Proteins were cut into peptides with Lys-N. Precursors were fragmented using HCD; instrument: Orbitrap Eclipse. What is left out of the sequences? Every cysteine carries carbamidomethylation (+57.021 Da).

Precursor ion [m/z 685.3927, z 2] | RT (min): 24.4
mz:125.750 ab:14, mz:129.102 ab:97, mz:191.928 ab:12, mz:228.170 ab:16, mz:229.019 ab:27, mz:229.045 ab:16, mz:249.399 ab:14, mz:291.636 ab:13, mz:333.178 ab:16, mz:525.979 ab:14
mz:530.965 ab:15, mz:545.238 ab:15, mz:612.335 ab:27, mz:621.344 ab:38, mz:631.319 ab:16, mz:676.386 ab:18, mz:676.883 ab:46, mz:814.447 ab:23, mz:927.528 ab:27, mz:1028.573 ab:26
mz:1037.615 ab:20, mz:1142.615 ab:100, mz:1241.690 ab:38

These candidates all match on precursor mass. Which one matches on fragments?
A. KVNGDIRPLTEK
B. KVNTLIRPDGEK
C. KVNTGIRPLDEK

Candidate B.

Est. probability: 0.99
Identified fragments: 1142.615 -> y10; 129.102 -> y1-H2O; 676.883 -> precursor-NH3(2+); 621.344 -> y11(2+); 1241.690 -> y11; 612.335 -> b11(2+); 927.528 -> y8; 1028.573 -> y9; 814.447 -> y7; 1037.615 -> b9; 676.386 -> precursor-H2O(2+); 228.170 -> b2; 333.178 -> y3